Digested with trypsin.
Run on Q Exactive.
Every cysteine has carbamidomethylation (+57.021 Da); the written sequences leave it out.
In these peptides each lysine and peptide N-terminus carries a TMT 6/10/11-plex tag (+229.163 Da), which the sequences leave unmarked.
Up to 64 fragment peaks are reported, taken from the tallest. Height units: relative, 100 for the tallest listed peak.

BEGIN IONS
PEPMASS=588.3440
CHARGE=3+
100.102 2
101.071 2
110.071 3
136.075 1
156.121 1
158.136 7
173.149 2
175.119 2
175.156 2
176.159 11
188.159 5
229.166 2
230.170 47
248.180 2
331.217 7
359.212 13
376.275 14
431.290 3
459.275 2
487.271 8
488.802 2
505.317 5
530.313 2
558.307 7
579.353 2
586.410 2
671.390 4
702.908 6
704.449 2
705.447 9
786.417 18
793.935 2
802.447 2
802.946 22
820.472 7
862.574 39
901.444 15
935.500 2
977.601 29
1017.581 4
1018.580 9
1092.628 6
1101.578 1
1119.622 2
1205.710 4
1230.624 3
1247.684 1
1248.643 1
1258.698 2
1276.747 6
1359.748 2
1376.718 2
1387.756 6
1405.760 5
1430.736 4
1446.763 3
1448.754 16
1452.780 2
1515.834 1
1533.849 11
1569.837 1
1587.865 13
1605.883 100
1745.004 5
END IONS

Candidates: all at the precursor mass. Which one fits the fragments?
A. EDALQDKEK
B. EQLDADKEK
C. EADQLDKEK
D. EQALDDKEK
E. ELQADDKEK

Option D.

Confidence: 99%
Assigned peaks:
immonium Q: 101.07
tag ion: 230.17
a1: 331.22
b1: 359.21
y1: 376.28
a2: 459.28
b2: 487.27
y2: 505.32
a3: 530.31
b3: 558.31
b4: 671.39
y8(2+): 702.91
b5: 786.42
y3: 862.57
b6: 901.44
y4: 977.60
y5: 1092.63
y6: 1205.71
b7: 1258.70
y7: 1276.75
a8: 1359.75
b8: 1387.76